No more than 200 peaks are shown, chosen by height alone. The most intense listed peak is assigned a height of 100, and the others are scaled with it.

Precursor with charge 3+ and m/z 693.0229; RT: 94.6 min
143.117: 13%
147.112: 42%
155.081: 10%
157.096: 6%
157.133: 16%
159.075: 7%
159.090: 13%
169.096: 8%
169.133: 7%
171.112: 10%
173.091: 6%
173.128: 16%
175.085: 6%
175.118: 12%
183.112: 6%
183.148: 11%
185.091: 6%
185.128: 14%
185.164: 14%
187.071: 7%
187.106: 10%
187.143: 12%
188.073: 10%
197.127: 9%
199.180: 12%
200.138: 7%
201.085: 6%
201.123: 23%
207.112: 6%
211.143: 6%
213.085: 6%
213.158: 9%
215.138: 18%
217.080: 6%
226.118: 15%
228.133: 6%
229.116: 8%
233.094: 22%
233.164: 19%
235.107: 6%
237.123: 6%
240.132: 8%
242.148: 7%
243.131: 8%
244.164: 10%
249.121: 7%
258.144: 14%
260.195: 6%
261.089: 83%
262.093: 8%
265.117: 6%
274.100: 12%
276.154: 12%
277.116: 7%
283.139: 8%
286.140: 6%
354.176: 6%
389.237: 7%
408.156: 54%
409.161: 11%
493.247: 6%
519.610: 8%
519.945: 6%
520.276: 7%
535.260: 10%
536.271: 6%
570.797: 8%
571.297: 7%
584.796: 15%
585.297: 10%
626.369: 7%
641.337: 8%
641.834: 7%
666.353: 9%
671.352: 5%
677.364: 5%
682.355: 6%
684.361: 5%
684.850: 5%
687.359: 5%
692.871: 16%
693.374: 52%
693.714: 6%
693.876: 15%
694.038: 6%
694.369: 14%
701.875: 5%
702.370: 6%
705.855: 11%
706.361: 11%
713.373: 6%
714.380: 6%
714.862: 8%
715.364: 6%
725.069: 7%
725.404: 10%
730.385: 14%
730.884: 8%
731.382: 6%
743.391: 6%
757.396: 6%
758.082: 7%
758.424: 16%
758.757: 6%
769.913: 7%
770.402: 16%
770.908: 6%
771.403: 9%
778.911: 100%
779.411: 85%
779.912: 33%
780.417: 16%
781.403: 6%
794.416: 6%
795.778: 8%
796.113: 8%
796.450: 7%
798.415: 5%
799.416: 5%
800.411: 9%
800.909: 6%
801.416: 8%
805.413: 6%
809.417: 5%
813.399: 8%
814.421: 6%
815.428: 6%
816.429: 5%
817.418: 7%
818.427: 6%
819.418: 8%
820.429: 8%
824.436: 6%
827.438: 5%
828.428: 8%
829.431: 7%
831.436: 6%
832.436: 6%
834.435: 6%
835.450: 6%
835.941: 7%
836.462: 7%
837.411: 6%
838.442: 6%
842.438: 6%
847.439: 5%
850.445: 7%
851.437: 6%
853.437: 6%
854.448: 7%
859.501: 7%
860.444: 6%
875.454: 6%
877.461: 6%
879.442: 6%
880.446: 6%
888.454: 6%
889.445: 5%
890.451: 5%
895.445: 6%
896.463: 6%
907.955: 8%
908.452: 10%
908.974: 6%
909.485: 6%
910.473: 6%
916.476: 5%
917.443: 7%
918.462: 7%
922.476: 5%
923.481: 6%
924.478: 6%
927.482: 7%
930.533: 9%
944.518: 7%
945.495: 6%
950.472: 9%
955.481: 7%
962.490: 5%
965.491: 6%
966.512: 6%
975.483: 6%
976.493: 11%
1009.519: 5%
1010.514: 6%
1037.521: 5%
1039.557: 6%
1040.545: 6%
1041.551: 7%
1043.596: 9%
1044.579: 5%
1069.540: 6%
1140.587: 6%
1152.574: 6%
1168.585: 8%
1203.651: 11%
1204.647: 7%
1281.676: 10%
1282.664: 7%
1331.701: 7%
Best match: MEFIPGAGAC[Carbamidomethyl]LATRNVIEK
Certainty: 99%
Chemical formula: C90H149N25O27S2
Mass error: -1.3 ppm
Backbone bonds with an ion: 12 of 18
Neutral mass: 2076.047 Da
Peaks accounted for: y1 147.112, y2 276.154, y3 389.237, y7 859.501, y8 930.533, y10 1203.651, y12 1331.701, y12++ 666.353, y13++ 701.875, y14++ 730.385, y15++ 778.911, y16++ 835.450, b2 261.089, b3 408.156, y2-H2O 258.144, y15-H2O++ 769.913, y15-NH3++ 770.402, a2 233.094, internal PGA 226.118, internal PGAG 283.139, internal PGAGA 354.176, b2 M+1 262.093, b3 M+1 409.161, y14++ M+1 730.884, y14++ M+2 731.382, y15-NH3++ M+1 770.908, y15-NH3++ M+2 771.403, y15++ M+1 779.411, y15++ M+2 779.912, y15++ M+3 780.417, y10 M+1 1204.647

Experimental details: Sample conditions: organism: Homo sapiens; material: dental calculus (archaeological). Enzyme: trypsin. For these measurements the instrument was Q Exactive Plus and fragmentation was done by HCD.